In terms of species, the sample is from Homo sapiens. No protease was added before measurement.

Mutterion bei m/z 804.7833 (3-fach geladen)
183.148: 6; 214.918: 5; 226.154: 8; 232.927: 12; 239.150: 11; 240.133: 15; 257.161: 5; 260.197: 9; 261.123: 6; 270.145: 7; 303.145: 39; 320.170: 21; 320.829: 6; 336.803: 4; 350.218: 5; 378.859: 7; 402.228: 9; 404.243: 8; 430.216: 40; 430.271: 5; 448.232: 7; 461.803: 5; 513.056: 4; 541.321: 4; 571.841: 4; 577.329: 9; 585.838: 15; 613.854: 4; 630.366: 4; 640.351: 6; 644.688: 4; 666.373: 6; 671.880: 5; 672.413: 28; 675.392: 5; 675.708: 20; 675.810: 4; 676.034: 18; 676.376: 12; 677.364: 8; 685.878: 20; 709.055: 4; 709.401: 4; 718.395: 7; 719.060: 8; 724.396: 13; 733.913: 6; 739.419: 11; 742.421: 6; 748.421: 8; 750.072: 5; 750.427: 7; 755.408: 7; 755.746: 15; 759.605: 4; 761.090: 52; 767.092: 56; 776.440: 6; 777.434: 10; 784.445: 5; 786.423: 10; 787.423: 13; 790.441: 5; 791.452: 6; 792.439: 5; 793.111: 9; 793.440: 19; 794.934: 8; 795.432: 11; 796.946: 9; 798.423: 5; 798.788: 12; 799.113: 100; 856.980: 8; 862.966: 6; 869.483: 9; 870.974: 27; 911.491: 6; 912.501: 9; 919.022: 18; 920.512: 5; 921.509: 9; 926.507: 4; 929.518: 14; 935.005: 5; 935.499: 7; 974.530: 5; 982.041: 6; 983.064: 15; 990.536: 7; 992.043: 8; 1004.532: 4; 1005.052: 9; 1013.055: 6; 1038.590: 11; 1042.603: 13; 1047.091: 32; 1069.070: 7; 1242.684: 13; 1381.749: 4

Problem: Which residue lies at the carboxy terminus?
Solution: Leucine or isoleucine [L/I].

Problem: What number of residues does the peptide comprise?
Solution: The peptide has 20 residues.

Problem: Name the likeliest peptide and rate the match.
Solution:
#1 YRQKVEPLRAELQEGARQKL - 90%

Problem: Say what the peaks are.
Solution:
260.197 y2
672.413 y6
929.518 y8
1042.603 y9
1242.684 y11
869.483 y15++
919.022 y16++
983.064 y17++
1047.091 y18++
750.427 y19+++
320.170 b2
448.232 b3
675.392 b5
585.838 b9++
685.878 b11++
742.421 b12++
870.974 b14++
935.005 b16++
1013.055 b17++
784.445 y7-NH3
911.491 y8-H2O
912.501 y8-NH3
1381.749 y12-NH3
1038.590 y18-NH3++
303.145 b2-NH3
430.216 b3-H2O
786.423 b6-H2O
787.423 b6-NH3
577.329 b9-NH3++
677.364 b11-NH3++
733.913 b12-NH3++
1004.532 b17-NH3++
798.788 precursor-H2O+++
799.113 precursor-NH3+++
257.161 internal-QK
935.499 b16++ 13C